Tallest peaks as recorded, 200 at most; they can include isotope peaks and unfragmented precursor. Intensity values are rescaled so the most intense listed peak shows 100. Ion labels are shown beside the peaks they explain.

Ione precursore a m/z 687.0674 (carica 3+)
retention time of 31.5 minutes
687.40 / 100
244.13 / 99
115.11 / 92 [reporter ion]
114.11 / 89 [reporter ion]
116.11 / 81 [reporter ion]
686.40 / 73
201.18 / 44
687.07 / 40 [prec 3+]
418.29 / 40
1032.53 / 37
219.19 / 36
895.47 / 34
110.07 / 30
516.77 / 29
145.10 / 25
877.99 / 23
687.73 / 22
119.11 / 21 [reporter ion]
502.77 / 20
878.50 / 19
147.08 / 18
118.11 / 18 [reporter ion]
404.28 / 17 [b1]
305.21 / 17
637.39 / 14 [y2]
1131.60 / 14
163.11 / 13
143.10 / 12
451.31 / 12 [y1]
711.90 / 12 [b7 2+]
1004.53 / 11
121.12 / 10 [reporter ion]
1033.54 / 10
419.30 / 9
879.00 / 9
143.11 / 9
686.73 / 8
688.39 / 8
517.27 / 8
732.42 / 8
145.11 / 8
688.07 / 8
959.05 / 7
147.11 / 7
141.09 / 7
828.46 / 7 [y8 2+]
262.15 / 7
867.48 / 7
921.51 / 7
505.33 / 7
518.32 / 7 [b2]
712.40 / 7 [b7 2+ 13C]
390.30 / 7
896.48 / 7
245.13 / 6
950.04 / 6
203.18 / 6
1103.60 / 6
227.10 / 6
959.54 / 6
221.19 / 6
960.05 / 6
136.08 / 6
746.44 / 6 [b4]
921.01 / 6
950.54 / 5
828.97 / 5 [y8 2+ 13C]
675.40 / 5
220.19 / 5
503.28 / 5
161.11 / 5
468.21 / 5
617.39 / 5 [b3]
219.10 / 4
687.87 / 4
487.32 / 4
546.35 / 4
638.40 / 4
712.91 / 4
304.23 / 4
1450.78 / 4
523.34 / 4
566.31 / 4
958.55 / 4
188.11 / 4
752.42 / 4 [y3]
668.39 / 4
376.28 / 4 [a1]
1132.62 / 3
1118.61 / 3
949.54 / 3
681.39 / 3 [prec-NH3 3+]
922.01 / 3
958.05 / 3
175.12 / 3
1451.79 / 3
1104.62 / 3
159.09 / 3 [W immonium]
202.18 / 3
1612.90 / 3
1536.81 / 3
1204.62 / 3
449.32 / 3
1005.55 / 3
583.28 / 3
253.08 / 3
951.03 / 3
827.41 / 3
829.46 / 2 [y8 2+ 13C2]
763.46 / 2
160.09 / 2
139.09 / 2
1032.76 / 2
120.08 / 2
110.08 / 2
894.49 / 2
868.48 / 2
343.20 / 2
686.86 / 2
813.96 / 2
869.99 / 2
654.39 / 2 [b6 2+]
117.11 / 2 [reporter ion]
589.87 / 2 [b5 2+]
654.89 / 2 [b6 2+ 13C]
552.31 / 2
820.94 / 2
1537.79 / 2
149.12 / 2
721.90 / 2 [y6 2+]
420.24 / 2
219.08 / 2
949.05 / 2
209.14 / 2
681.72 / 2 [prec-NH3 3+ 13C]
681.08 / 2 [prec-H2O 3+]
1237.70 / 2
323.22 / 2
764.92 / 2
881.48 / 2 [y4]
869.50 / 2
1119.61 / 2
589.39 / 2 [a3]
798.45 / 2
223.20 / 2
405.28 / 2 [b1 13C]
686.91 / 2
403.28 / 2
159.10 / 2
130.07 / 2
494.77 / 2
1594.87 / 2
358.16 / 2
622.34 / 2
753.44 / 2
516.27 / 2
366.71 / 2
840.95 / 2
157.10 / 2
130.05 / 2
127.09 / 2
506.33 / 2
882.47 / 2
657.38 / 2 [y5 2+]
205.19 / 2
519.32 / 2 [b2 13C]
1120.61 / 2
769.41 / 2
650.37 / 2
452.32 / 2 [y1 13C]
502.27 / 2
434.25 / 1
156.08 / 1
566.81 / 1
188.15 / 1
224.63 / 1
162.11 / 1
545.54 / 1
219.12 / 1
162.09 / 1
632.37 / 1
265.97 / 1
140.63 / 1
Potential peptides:
* [iTRAQ8plex]-VNVEK[iTRAQ8plex]EDWK[iTRAQ8plex] [good, 90%]
PTMs: an iTRAQ 8-plex tag on the N-terminus, an iTRAQ 8-plex tag on K5 and an iTRAQ 8-plex tag on K9; Elemental formula: C72[13C]21H151N22[15N]3O26; Error: -3.6 ppm; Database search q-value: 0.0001; Measured neutral mass: 2058.180 Da; Peptide ends: one end was not made by the enzyme

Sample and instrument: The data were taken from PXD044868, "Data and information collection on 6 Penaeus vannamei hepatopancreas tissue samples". Derived from Penaeus vannamei. Sample conditions: material: hepatopancreas; treatment: white spot syndrome virus infection; time: 12 h post infection. Digested with trypsin. MS used: Q Exactive HF.